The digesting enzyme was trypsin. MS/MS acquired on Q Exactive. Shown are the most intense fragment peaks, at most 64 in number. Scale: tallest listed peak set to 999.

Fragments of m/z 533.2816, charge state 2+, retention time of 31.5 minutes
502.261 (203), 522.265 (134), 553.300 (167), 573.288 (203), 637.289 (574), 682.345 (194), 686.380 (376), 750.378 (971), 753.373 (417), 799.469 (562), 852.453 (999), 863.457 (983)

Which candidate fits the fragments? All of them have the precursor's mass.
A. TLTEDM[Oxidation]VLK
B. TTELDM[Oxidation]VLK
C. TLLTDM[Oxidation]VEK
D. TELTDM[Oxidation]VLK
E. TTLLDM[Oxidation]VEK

Answer: E
The counts of b and y ions that match are 1 for A, 1 for B, 2 for C, 0 for D and 4 for E.

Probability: 99%
Identified fragments:
ion	m/z
y4	522.265
y5	637.289
y6	750.378
y7	863.457
y5-CH4SO	573.288